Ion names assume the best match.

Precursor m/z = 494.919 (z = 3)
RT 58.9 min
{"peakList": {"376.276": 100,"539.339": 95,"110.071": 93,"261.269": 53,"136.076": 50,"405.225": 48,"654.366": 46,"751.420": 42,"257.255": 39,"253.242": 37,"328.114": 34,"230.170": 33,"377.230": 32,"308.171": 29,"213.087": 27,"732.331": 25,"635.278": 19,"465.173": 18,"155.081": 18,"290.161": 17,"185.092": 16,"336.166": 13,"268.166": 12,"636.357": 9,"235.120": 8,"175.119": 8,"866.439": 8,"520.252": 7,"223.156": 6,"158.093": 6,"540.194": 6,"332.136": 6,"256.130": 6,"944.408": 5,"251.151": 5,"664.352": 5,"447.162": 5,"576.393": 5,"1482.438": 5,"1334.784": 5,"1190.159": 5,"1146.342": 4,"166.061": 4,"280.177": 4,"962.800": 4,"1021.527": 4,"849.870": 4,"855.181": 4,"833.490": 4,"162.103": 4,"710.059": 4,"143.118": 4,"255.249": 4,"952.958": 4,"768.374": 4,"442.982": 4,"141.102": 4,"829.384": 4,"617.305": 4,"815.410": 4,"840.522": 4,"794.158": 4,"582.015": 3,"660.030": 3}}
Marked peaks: 376.28 is y1 | 539.34 is y2 | 654.37 is y3 | 751.42 is y4 | 866.44 is y5 | 155.08 is b2 | 268.17 is b3 | 405.23 is b4 | 617.31 is b6 | 732.33 is b7 | 829.38 is b8 | 944.41 is b9 | 636.36 is y3-H2O | 377.23 is a4 | 185.09 is PD-CO internal | 213.09 is PD internal | 223.16 is IH-CO internal | 235.12 is HP internal | 251.15 is IH internal | 308.17 is GIH internal | 328.11 is PDD internal | 465.17 is HPDD internal | 540.19 is PDDPD internal | 110.07 is H immonium | 136.08 is Y immonium | 230.17 is cleaved tag
Shortlist:
#1 PGIHPDDPDYK(+229.16) (confidence 0.99)
Modified residues: a TMT 6/10/11-plex tag on K11; Chemical formula: C64[13C]4H100N15[15N]O21; Intensity explained: 71%; Bonds covered: 8 of 10; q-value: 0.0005; From protein: Myosin heavy chain 6/7 (MGAL_10B051510, A0A8B6GIC2); Order not shown by the fragments: P1-G2, P5-D6

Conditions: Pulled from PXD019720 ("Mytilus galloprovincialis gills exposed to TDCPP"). The biological source of the sample is Mytilus galloprovincialis. Experimental condition: run type: fraction series; material: gills; mixed conditions: control, solvent control (acetone) and TDCPP 10 µg/L at 7 and 28 days; extract: high pH reversed-phase peptide fraction; fraction: fraction 1. Digested with trypsin. Instrument for these spectra: LTQ Orbitrap Elite.